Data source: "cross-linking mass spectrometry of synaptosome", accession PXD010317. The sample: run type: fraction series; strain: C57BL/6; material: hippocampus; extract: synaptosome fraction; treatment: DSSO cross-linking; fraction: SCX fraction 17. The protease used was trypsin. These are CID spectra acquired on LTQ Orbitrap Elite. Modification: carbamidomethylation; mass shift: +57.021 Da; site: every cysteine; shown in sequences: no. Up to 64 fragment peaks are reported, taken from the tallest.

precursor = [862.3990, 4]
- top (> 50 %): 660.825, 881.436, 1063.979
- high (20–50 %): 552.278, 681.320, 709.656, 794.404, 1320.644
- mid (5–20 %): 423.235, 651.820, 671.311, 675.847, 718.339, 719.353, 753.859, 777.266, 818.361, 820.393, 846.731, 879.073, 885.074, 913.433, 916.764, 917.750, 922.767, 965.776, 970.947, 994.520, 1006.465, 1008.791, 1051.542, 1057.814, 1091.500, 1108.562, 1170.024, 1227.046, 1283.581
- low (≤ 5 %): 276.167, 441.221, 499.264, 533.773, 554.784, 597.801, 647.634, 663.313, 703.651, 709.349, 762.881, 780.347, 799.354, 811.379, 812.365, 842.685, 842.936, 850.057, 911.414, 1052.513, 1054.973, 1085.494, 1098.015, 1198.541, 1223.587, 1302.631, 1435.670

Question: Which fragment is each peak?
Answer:
- y(2) +TR, 276.17
- y(3) +F, 423.24
- y(4) +E, 552.28
- y(5) +E, 681.32
- y(6) +L, 794.40
- y(7) +S, 881.44
- y(7)^2, 441.22
- y(8) +L, 994.52
- y(9) +G, 1051.54
- y(10) +G, 1108.56
- y(10)^2, 554.78
- y(11) +D, 1223.59
- y(12) +P, 1320.64
- y(12)^2, 660.83
- y(13) +D, 1435.67
- y(13)^2, 718.34
- y(14)^2 +A, 753.86
- b(5), 499.26
- b(10)^2, 533.77
- b(11)^2 +Q, 597.80
- b(13)^2 +GV, 675.85
- b(15)^2 +SS, 762.88
- b(16)^2 +D, 820.39
- b(17)^2 +W, 913.43
- b(18)^2 +D, 970.95
- b(18)^3, 647.63
- b(19)^2 +A, 1006.47
- b(19)^3, 671.31
- b(20)^2 +D, 1063.98
- b(20)^3, 709.66
- b(22)^2 +PD, 1170.02
- b(22)^3, 780.35
- b(23)^3 +G, 799.35
- b(24)^2 +G, 1227.05
- b(24)^3, 818.36
- b(25)^2 +L, 1283.58
- b(26)^3 +S, 885.07
- b(27)^3 +L, 922.77
- b(28)^3 +E, 965.78
- b(29)^3 +E, 1008.79
- b(30)^3 +F, 1057.81
- b(31)^3 +T, 1091.50
- y(5)-H2O, 663.31
- y(12)-H2O, 1302.63
- y(12)-H2O^2, 651.82
- b(20)-H2O^2, 1054.97

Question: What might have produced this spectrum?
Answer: LGRGDPDRAQQGVSSDWDADPDGGLSLEEFTR, 0.99